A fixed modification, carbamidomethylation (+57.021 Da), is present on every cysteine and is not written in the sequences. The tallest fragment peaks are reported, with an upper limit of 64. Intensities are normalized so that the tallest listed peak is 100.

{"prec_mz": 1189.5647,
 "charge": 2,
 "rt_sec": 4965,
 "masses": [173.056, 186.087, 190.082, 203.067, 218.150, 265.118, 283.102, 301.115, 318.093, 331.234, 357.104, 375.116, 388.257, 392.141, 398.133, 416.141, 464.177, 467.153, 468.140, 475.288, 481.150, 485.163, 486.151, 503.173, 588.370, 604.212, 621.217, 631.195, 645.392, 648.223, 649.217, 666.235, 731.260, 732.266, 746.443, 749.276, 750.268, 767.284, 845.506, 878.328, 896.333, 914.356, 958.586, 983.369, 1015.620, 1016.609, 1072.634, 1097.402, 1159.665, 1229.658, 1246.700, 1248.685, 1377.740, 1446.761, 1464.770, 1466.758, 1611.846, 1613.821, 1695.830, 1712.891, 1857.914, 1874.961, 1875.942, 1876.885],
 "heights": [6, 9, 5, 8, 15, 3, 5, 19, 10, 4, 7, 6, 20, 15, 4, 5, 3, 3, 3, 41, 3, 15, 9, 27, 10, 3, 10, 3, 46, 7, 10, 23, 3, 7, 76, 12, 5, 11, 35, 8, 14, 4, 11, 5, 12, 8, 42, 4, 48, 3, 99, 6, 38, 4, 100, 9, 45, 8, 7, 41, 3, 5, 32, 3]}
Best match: SDDGQYTFSMSSGGLVTGLSGLAK (0.99)
Elemental formula: C101H160N26O38S | Calculated mass: 2377.1108 Da | Error: +1.7 ppm | Observed mass: 2377.115 Da
Peak labels: {"internal DG": 173.056, "internal GQ": 186.087, "b2": 203.067, "y2": 218.150, "internal YT": 265.118, "internal DGQ": 301.115, "b3": 318.093, "y3": 331.234, "b4-H2O": 357.104, "b4": 375.116, "y4": 388.257, "internal DDGQ": 416.141, "internal DGQY": 464.177, "y5": 475.288, "b5-H2O": 485.163, "b5-NH3": 486.151, "b5": 503.173, "y6": 588.370, "y7": 645.392, "b6-H2O": 648.223, "b6-NH3": 649.217, "b6": 666.235, "y8": 746.443, "b7-H2O": 749.276, "b7": 767.284, "y9": 845.506, "b8-H2O": 896.333, "b8": 914.356, "y10": 958.586, "b9-H2O": 983.369, "y11": 1015.620, "y12": 1072.634, "y13": 1159.665, "y14-NH3": 1229.658, "y14": 1246.700, "y15": 1377.740, "y16-H2O": 1446.761, "y16": 1464.770, "y17": 1611.846, "y18": 1712.891, "y19": 1875.942}

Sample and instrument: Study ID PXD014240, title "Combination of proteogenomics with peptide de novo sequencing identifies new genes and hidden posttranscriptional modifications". The biological material was derived from Sordaria macrospora. Sample conditions: strain: R19027 (wild type); genotype: wild type; genome: PRJNA391581; material: mycelium; time: 7 days; medium: BMM liquid medium; method: trypsin digestion, pH 8. Proteolysis was carried out with trypsin.